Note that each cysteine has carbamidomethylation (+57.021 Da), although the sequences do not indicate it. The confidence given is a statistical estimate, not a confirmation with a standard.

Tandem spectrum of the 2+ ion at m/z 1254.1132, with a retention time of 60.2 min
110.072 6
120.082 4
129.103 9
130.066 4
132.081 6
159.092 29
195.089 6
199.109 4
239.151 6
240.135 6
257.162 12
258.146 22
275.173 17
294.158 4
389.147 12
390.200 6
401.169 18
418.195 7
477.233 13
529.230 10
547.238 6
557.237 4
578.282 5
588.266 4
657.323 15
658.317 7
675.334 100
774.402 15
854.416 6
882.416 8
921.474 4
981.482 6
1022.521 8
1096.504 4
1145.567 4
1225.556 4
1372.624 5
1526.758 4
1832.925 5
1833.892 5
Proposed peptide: SDWLSVGHVDEFLTFVPTSDQK, probability 99%
PTMs: none
Chemical formula: C114H167N27O37
Monoisotopic mass: 2506.2016 Da
Precursor mass error: +4.1 ppm
Matched intensity: 85%
Cleavages seen: 14 of 21
Species: Homo sapiens
Observed mass: 2506.212 Da
Order not shown by the fragments: S1-W3, L4-H8, Q21-K22
Fragment assignments: {"y6": 675.334, "imm. W": 159.092, "y2-NH3": 258.146, "internal PTSD": 401.169, "y2": 275.173, "y7": 774.402, "y6-H2O": 657.323, "y4": 477.233, "b3": 389.147, "y2-H2O": 257.162, "internal PTSDQ": 529.230, "y1-H2O": 129.103, "b8": 882.416, "y9": 1022.521, "b9": 981.482, "imm. H": 110.072, "internal GH": 195.089, "y3": 390.200, "a8": 854.416, "y5": 578.282, "b12": 1372.624, "y8": 921.474, "b11": 1225.556, "imm. F": 120.082, "internal PT": 199.109, "y13": 1526.758, "b10": 1096.504, "internal VGH": 294.158}

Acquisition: organism=Homo sapiens. Spectra were acquired by HCD fragmentation.